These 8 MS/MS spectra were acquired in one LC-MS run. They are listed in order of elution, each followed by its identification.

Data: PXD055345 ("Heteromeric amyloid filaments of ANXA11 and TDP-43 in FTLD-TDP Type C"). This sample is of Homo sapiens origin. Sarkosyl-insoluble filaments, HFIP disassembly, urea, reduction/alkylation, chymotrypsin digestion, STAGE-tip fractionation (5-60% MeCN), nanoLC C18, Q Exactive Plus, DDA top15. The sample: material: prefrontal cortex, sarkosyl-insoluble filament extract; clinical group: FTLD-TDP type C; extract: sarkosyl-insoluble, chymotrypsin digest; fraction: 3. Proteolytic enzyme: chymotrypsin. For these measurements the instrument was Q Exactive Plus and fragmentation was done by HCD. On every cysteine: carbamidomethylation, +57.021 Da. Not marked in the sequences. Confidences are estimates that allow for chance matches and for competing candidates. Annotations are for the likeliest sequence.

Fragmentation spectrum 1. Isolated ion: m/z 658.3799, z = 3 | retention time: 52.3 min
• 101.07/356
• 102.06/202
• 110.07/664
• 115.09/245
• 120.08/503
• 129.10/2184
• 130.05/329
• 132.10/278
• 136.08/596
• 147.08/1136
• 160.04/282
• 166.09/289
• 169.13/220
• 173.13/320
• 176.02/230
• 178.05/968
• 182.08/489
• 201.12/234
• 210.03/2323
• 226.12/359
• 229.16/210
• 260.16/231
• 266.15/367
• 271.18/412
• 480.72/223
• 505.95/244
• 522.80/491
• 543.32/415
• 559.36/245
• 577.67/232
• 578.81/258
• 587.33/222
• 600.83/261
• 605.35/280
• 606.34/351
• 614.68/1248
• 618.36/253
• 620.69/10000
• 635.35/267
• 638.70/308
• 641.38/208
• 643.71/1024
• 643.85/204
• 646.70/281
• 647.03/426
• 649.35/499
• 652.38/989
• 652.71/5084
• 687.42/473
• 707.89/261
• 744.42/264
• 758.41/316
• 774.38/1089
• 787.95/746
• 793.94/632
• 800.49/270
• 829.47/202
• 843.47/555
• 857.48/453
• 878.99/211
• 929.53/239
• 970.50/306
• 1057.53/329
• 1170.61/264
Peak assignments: 132.10: y1 +L, 559.36: y5, 687.42: y6 +Q, 800.49: y7 +I, 929.53: y8 +E, 543.32: y9²⁺ +R, 744.42: y13²⁺, 787.95: y14²⁺ +S, 577.67: y15³⁺ +R, 587.33: b5, 522.80: b9²⁺, 643.85: b11²⁺ +EI, 707.89: b12²⁺ +Q, 758.41: b13²⁺ +T, 793.94: b14²⁺ +A, 843.47: b15²⁺ +V, 271.18: y2-NH3, 857.48: y15-NH3²⁺, 226.12: b2-NH3, 578.81: b10-NH3²⁺, 635.35: b11-NH3²⁺, 652.38: precursor-H2O³⁺, 652.71: precursor-NH3³⁺, 101.07: Imm-Q, 102.06: Imm-E
Putative peptide: NKRSTITSREIQTAVRL (99%)
Chemical formula: C82H149N29O27
Precursor error: +0.1 ppm
Backbone bonds with an ion: 13 of 16

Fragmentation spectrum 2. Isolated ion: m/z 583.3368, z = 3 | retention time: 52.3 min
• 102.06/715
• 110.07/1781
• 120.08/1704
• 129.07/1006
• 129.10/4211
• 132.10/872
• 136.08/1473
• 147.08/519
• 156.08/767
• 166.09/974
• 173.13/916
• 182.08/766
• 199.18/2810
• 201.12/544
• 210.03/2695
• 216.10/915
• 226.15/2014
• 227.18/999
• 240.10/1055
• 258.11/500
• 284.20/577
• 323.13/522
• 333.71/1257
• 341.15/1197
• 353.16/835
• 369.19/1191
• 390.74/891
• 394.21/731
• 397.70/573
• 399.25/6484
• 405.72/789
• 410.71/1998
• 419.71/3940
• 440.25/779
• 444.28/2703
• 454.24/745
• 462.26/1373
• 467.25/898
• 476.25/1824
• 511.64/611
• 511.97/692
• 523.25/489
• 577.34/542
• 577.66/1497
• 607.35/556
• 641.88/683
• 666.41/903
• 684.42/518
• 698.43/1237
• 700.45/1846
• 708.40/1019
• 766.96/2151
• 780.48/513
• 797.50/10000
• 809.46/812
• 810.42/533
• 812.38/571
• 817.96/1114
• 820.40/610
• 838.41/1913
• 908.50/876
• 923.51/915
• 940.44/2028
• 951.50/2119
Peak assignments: 132.10: y1 +L, 700.45: y6, 797.50: y7 +P, 399.25: y7²⁺, 641.88: y11²⁺, 698.43: y12²⁺ +I, 766.96: y13²⁺ +H, 511.64: y13³⁺, 216.10: b2 +TN, 353.16: b3 +H, 369.19: b6²⁺ +IRD, 838.41: b7 +T, 419.71: b7²⁺, 951.50: b8 +L, 476.25: b8²⁺, 780.48: y7-NH3, 390.74: y7-NH3²⁺, 820.40: b7-H2O, 410.71: b7-H2O²⁺, 467.25: b8-H2O²⁺, 810.42: a7, 923.51: a8, 577.34: precursor-H2O³⁺, 577.66: precursor-NH3³⁺, 666.41: internal PGLRNK, 110.07: Imm-H, 511.97: y13³⁺+i
Putative peptide: TNHIRDTLPGLRNKL (99%)
Chemical formula: C75H130N26O22
Precursor error: +1.9 ppm
Backbone bonds with an ion: 8 of 14

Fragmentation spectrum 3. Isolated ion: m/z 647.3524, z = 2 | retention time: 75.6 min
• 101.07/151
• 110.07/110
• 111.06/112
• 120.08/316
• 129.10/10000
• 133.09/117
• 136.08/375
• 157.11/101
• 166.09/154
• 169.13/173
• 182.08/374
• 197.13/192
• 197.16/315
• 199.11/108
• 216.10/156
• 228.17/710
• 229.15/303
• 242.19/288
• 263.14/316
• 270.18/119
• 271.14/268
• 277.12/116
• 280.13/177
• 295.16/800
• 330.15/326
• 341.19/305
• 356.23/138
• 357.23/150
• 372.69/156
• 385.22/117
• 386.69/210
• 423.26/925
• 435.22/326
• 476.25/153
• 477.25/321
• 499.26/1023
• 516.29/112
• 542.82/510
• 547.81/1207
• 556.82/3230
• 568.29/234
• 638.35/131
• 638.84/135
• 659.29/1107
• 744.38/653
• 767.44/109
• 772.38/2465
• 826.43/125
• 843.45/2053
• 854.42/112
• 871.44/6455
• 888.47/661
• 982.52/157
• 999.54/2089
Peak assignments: 182.08: y1 +Y, 295.16: y2 +I, 423.26: y3 +K, 499.26: b5, 659.29: b6 +C, 330.15: b6²⁺, 772.38: b7 +L, 386.69: b7²⁺, 871.44: b8 +V, 999.54: b9 +K, 556.82: b10²⁺ +I, 854.42: b8-NH3, 982.52: b9-NH3, 547.81: b10-H2O²⁺, 744.38: a7, 843.45: a8, 638.35: precursor-H2O²⁺, 638.84: precursor-NH3²⁺, 228.17: internal VK, 242.19: internal KI, 136.08: Imm-Y
Putative peptide: RGLGDCLVKIY (99%)
Chemical formula: C57H96N16O16S
Precursor error: -0.7 ppm
Backbone bonds with an ion: 6 of 10

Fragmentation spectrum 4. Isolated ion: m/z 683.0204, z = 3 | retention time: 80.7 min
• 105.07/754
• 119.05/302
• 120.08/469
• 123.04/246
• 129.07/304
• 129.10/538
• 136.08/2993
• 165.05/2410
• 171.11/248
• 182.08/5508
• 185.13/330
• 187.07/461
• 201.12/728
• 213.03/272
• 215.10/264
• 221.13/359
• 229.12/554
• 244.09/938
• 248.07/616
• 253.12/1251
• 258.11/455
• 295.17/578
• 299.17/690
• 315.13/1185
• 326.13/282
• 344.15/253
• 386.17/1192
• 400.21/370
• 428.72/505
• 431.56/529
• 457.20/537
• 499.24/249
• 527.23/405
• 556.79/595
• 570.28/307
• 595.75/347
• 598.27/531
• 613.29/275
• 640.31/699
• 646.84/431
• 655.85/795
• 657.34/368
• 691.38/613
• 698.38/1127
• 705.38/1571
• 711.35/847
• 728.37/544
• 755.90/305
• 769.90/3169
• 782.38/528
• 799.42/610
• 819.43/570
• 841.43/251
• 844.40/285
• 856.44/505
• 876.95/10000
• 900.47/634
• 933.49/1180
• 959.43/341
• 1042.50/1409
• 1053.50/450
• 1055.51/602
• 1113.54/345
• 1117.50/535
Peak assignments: 182.08: y1 +Y, 295.17: y2 +L, 698.38: b6, 556.79: b10²⁺, 655.85: b12²⁺ +PT, 705.38: b13²⁺ +V, 769.90: b14²⁺ +E, 819.43: b15²⁺ +V, 876.95: b16²⁺ +D, 933.49: b17²⁺ +L, 646.84: b12-H2O²⁺, 201.12: internal TV, 215.10: internal VD, 229.12: internal LD, 326.13: internal EVD-H2O, 344.15: internal EVD, 136.08: Imm-Y
Putative peptide: AREILDSRGNPTVEVDLY (90%)
Chemical formula: C88H143N25O31
Precursor error: +0.6 ppm
Backbone bonds with an ion: 8 of 17
Likely interfering peptide: LANMGGLAAGADAAY [z=2] - 185.13: b2, 253.12: y2, 299.17: b3, 657.34: b7, 728.37: b8, 799.42: b9, 856.44: b10, 1042.50: b12, 1113.54: b13

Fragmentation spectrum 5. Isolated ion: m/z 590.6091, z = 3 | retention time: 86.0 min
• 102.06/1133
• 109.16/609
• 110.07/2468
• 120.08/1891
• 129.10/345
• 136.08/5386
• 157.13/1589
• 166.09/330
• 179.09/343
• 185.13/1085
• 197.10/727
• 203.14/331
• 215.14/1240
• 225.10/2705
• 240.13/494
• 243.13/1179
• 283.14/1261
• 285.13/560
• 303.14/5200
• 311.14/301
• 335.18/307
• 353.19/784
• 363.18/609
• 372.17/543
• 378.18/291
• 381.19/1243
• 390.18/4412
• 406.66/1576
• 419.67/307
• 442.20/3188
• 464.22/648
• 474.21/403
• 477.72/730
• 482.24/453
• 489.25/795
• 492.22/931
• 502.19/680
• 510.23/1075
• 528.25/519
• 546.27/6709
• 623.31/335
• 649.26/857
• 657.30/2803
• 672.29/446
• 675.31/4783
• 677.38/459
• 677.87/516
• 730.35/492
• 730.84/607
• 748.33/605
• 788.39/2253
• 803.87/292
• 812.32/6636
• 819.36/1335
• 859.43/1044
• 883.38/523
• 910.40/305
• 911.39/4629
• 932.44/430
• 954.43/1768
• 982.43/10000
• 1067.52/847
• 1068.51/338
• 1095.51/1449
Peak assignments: 166.09: y1 +F, 303.14: y2 +H, 390.18: y3 +S, 489.25: y4 +V, 546.27: y5 +G, 675.31: y6 +E, 788.39: y7 +L, 859.43: y8 +A, 730.35: y13²⁺, 803.87: y14²⁺ +F, 311.14: b2 +YF, 812.32: b6, 406.66: b6²⁺, 911.39: b7 +V, 982.43: b8 +A, 1095.51: b9 +L, 285.13: y2-H2O, 372.17: y3-H2O, 657.30: y6-H2O, 283.14: a2, 954.43: a8, 1067.52: a9, 157.13: internal AL-CO, 185.13: internal AL, 197.10: internal SH-CO, 215.14: internal LE-CO, 225.10: internal SH, 243.13: internal LE, 381.19: internal GVSH, 502.19: internal DRDD, 102.06: Imm-E, 110.07: Imm-H, 120.08: Imm-F, 136.08: Imm-Y, 730.84: y13²⁺+i
Putative peptide: YFDRDDVALEGVSHF (99%)
Chemical formula: C80H112N20O26
Precursor error: -0.1 ppm
Backbone bonds with an ion: 11 of 14

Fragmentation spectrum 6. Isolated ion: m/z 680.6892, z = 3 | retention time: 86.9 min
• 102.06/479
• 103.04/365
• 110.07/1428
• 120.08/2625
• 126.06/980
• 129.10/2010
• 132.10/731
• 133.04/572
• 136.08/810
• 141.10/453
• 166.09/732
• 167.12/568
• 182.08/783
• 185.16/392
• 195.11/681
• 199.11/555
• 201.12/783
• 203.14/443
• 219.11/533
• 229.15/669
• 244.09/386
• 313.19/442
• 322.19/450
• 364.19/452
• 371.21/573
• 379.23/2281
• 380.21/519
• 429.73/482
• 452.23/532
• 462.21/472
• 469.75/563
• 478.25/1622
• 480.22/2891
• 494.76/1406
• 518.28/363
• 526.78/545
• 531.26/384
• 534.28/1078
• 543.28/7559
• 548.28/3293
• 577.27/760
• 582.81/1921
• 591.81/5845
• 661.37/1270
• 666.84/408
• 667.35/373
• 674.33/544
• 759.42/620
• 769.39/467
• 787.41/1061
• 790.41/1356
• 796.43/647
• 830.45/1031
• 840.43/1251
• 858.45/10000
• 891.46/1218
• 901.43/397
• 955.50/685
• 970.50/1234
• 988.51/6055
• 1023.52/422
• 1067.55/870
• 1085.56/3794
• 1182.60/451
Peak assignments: 166.09: y1 +F, 322.19: y2 +R, 548.28: y4 +PE, 661.37: y5 +I, 790.41: y6 +E, 891.46: y7 +T, 988.51: y8 +P, 494.76: y8²⁺, 1085.56: y9 +P, 543.28: y9²⁺, 591.81: y10²⁺ +P, 244.09: b2 +EN, 480.22: b4 +VH, 577.27: b5 +P, 674.33: b6 +P, 787.41: b7 +I, 858.45: b8 +A, 429.73: b8²⁺, 955.50: b9 +P, 478.25: b9²⁺, 526.78: b10²⁺ +P, 531.26: y4-NH3, 970.50: y8-H2O, 1067.55: y9-H2O, 534.28: y9-H2O²⁺, 582.81: y10-H2O²⁺, 462.21: b4-H2O, 769.39: b7-H2O, 840.43: b8-H2O, 102.06: a1, 452.23: a4, 759.42: a7, 830.45: a8, 167.12: internal PP-CO, 195.11: internal PP, 199.11: internal PT, 379.23: internal PPIA, 110.07: Imm-H, 120.08: Imm-F
Putative peptide: ENVHPPIAPPPTEIPERF (99%)
Chemical formula: C94H142N24O27
Precursor error: -0.9 ppm
Backbone bonds with an ion: 14 of 17

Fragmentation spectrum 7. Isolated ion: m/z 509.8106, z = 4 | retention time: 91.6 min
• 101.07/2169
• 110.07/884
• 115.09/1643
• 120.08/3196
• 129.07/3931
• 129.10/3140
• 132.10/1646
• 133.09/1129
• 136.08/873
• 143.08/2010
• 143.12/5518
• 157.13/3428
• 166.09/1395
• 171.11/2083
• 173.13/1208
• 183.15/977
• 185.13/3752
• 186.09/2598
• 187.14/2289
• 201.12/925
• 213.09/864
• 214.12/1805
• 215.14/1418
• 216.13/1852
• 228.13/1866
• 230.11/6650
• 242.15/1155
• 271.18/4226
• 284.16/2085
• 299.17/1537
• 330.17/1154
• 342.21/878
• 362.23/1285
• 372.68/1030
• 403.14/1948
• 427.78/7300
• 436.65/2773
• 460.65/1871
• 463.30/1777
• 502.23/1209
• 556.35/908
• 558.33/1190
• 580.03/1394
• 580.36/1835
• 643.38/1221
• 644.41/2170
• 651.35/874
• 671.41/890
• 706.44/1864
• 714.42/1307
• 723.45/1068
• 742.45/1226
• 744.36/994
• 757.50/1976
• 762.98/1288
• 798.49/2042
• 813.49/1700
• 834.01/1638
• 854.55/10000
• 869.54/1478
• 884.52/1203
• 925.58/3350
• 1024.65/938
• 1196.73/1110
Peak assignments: 132.10: y1 +L, 644.41: y5, 757.50: y6 +I, 854.55: y7 +P, 427.78: y7²⁺, 925.58: y8 +A, 463.30: y8²⁺, 1024.65: y9 +V, 1196.73: y11 +TA, 706.44: y13²⁺ +SK, 762.98: y14²⁺ +I, 798.49: y15²⁺ +A, 834.01: y16²⁺ +A, 556.35: y16³⁺, 869.54: y17²⁺ +A, 580.03: y17³⁺, 129.07: b2 +AG, 186.09: b3 +G, 299.17: b4 +I, 101.07: a2, 271.18: a4, 214.12: internal AAA, 228.13: internal GGI, 242.15: internal GIA, 723.45: internal PIERVK, 580.36: y17³⁺+i
Putative peptide: AGGIAAAISKTAVAPIERVKL (99%)
Chemical formula: C91H162N26O26
Precursor error: -1.0 ppm
Backbone bonds with an ion: 14 of 20

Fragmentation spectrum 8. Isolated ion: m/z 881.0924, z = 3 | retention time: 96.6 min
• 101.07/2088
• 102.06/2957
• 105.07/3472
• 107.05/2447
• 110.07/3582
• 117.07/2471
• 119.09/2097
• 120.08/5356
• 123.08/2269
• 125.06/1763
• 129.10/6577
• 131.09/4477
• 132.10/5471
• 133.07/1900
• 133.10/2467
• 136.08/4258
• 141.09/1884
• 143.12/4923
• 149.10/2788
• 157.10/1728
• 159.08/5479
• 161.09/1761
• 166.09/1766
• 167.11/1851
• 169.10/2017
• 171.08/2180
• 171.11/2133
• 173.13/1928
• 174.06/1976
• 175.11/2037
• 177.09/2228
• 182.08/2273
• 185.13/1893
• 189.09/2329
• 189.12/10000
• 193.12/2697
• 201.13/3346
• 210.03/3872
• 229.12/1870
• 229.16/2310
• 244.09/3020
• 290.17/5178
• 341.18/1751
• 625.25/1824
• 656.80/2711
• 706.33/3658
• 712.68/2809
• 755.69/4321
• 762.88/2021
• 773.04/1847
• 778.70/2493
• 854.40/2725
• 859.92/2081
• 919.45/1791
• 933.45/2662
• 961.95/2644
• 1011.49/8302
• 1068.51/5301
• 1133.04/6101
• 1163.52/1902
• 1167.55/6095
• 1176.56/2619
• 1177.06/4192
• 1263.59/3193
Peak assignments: 132.10: y1 +L, 189.12: y2 +G, 290.17: y3 +T, 174.06: b1 +(+42.01)-M, 625.25: b5, 656.80: b11²⁺, 706.33: b12²⁺ +V, 762.88: b13²⁺ +L, 859.92: b15²⁺ +GH, 933.45: b16²⁺ +F, 961.95: b17²⁺ +G, 1011.49: b18²⁺ +V, 1068.51: b19²⁺ +N, 1133.04: b20²⁺ +E, 1176.56: b21²⁺ +S, 171.11: y2-H2O, 1167.55: b21-H2O²⁺, 102.06: Imm-E, 110.07: Imm-H, 120.08: Imm-F, 1177.06: b21²⁺+i
Putative peptide: (+42.01)-MENAHTKTVEEVLGHFGVNESTGL (99%)
Chemical formula: C113H177N31O40S
Precursor error: +2.4 ppm
Backbone bonds with an ion: 14 of 23